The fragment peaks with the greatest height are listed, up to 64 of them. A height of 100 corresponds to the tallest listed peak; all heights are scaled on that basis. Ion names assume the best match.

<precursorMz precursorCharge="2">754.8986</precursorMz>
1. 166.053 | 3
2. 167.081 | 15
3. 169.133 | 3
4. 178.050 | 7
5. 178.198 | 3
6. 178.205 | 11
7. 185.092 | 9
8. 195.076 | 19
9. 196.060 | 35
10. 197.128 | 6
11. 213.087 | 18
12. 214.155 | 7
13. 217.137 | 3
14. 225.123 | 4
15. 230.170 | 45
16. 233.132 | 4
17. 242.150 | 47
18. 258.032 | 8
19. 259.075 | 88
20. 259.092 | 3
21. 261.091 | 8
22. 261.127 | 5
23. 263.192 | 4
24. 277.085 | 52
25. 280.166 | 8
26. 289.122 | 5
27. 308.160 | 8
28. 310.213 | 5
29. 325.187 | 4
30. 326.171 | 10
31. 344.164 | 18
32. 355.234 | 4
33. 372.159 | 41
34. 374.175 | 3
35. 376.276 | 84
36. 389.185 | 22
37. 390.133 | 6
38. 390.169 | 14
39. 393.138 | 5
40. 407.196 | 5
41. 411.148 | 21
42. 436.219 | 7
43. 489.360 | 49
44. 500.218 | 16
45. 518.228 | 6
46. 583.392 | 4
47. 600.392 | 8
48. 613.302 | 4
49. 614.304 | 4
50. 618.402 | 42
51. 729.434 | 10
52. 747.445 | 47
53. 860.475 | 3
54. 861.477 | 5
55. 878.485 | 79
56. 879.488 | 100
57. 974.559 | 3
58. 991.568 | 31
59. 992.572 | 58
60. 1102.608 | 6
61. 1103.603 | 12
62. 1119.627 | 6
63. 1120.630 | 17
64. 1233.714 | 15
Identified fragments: 376.276 -> y1 +K[+229.1629]; 489.360 -> y2 +I; 618.402 -> y3 +E; 747.445 -> y4 +E; 878.485 -> y5 +M; 991.568 -> y6 +I; 1119.627 -> y7 +Q; 277.085 -> b2 +EM[+15.9949]; 390.169 -> b3 +L; 518.228 -> b4 +Q; 600.392 -> y3-H2O; 729.434 -> y4-H2O; 860.475 -> y5-H2O; 1102.608 -> y7-NH3; 213.087 -> b2-CH4SO; 259.075 -> b2-H2O; 326.171 -> b3-CH4SO; 372.159 -> b3-H2O; 500.218 -> b4-H2O; 613.302 -> b5-H2O; 214.155 -> internal LQ-CO; 233.132 -> internal M[+15.9949]L-CO; 242.150 -> internal LQ; 259.092 -> internal EE; 261.091 -> internal ME; 261.127 -> internal M[+15.9949]L; 355.234 -> internal LQI; 374.175 -> internal IME; 389.185 -> internal M[+15.9949]LQ; 390.133 -> internal MEE; 230.170 -> intact tag
Possible sequences:
1. EM[+15.9949]LQIMEEIK[+229.1629] [99%]
Modifications: oxidation on M2 and a TMT 6/10/11-plex tag on K10
Elemental formula: C62[13C]4H114N13[15N]O21S2
Precursor error: -0.2 ppm
Organism: Mus musculus
Neutral mass: 1507.783 Da
Stretches of unproven order: E1-M2

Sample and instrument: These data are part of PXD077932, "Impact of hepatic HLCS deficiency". Sample: Mus musculus. Protein digestion was performed with trypsin. The spectra come from Orbitrap Fusion Lumos, and fragmentation was by HCD.